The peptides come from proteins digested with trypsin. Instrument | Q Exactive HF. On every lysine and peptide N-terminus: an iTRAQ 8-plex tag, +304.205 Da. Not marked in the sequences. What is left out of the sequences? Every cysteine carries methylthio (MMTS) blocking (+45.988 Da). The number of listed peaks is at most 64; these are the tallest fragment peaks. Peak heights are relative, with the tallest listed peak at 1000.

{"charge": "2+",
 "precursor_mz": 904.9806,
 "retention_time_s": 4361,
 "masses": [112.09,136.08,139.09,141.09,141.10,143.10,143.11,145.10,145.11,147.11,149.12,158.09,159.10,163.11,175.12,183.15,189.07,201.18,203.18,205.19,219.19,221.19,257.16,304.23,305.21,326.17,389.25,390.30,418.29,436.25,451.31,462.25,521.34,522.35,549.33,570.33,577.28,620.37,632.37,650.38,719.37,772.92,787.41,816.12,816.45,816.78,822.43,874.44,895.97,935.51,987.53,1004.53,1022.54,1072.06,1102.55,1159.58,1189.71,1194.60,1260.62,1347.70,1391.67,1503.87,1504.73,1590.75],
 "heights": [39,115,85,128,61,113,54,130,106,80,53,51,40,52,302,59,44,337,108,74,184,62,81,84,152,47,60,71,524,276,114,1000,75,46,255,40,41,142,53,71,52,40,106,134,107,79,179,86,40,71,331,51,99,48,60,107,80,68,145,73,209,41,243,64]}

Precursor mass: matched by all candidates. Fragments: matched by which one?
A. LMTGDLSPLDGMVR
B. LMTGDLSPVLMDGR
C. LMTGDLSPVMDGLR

Answer A: LMTGDLSPLDGMVR. The number of matched b and y ions is 17 for A, 14 for B and 14 for C.

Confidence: 0.99
Annotation: 112.09 (imm R-NH3); 158.09 (y1-NH3); 175.12 (y1); 189.07 (GM internal); 257.16 (y2-NH3); 326.17 (PLD internal); 390.30 (a1); 418.29 (b1); 462.25 (y4); 521.34 (a2); 549.33 (b2); 577.28 (y5); 632.37 (b3-H2O); 650.38 (b3); 787.41 (y7); 822.43 (b5); 874.44 (y8); 895.97 (parent-H2O 2+); 935.51 (b6); 987.53 (y9); 1004.53 (b7-H2O); 1022.54 (b7); 1102.55 (y10); 1159.58 (y11); 1260.62 (y12); 1347.70 (b10); 1391.67 (y13)